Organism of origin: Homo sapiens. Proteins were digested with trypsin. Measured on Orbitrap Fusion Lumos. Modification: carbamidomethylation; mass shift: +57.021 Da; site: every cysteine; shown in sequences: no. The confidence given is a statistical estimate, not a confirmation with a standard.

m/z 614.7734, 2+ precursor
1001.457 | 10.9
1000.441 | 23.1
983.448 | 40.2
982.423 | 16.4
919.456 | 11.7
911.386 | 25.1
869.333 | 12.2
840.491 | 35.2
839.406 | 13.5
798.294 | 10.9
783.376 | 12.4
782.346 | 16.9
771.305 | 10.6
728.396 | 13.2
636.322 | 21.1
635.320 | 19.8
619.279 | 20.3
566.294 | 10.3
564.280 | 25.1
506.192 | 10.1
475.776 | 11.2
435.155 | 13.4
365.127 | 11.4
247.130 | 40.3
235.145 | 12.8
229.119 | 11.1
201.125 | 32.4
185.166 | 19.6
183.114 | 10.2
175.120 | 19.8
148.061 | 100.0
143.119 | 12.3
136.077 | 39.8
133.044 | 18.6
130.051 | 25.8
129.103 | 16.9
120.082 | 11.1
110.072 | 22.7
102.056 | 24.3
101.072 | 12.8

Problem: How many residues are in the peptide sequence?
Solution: Length: 11 residues.

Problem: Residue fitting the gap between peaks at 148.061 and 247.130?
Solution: A difference of 99.069 is observed; it matches valine (V), residue mass 99.068.

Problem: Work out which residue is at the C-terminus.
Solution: E, glutamate.

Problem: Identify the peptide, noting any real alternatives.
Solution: IASEM[Oxidation]AYEAVE
Est. probability: 0.95

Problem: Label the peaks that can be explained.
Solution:
148.061	y1
247.130	y2
619.279	b6
782.346	b7
911.386	b8
982.423	b9
130.051	y1-H2O
229.119	y2-H2O
435.155	ASEM[Oxidation] internal
102.056	immonium E
136.077	immonium Y